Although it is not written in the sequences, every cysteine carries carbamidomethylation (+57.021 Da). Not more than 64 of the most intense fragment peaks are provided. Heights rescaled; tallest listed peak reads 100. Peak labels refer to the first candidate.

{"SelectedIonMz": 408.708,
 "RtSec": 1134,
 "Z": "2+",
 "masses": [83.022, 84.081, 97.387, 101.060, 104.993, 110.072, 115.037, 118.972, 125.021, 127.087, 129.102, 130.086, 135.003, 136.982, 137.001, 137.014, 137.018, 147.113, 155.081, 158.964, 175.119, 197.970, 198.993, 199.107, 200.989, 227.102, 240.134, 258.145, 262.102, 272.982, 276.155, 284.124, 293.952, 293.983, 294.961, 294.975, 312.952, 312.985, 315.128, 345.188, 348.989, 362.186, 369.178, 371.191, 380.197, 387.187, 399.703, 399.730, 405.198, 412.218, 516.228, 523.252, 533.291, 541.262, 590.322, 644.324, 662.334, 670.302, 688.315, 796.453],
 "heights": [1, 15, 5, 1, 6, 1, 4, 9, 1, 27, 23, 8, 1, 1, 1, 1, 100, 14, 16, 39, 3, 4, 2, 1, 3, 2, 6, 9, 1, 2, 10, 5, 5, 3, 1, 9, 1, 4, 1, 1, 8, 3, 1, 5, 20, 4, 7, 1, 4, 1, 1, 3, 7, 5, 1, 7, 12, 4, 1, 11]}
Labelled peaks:
84.081 immonium K-NH3
127.087 a2
129.102 y1-H2O
130.086 y1-NH3
147.113 y1
155.081 b2
258.145 y2-H2O
276.155 y2
284.124 b3
371.191 y6-H2O++
380.197 y6++
387.187 y3-H2O
399.703 parent-H2O++
405.198 y3
412.218 b4
516.228 int(EKEE)
523.252 b5-H2O
533.291 y4
541.262 b5
644.324 y5-H2O
662.334 y5
670.302 b6
Top candidate: GPEKEEK
P(correct): 0.99
Chemical formula: C34H57N9O14
Intensity explained: 46%
Backbone bonds with an ion: 6 of 6
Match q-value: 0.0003
From protein: Nicotinamide N-methyltransferase (NNMT, P40261)
Residues: 124-130
Species: Homo sapiens
Measured neutral mass: 815.401 Da
Order not shown by the fragments: none

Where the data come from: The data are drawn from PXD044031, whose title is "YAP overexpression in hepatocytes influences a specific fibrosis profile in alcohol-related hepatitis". The sample comes from Homo sapiens. The study examines fibrogenesis in severe alcohol-related hepatitis and how YAP-activated hepatocytes influence myofibroblast stimulation. Bulk proteomics compared soluble and insoluble protein fractions of liver tissue from patients with severe alcohol-related hepatitis, alcohol-related cirrhosis and healthy controls. Conditions of this sample: material: liver tissue; extract: insoluble fraction (RIPA pellet re-extraction). Protein cleavage by trypsin. Spectra were recorded on Q Exactive Plus using HCD fragmentation.